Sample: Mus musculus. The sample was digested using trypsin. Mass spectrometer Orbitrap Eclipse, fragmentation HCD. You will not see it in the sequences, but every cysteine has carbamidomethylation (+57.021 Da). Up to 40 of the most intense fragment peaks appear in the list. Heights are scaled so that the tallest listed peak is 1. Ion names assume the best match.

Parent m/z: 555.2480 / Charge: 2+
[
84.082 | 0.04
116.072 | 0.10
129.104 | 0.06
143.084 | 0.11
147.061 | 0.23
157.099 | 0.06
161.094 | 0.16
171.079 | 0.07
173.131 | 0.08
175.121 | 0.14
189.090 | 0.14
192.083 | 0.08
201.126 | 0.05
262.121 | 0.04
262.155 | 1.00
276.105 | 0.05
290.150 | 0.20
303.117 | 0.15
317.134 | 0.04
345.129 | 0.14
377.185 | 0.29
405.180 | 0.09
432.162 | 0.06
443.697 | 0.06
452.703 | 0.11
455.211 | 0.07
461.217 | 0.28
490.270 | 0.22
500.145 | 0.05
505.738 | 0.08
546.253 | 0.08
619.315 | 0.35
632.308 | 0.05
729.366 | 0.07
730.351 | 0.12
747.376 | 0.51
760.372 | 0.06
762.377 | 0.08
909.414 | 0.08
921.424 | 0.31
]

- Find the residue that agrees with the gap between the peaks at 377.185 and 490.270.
  Delta = 113.085; match: leucine or isoleucine (L/I) (residue mass 113.084).

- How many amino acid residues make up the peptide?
  Number of residues: 10.

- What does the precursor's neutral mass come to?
  1108.481 Da, the result of (m/z minus 1.00728) times 2.

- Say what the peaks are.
  175.12	y(1)
262.16	y(2)
377.19	y(3)
490.27	y(4)
619.32	y(5)
546.25	parent-H2O++

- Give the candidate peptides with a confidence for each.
  TMNSGELDSR - good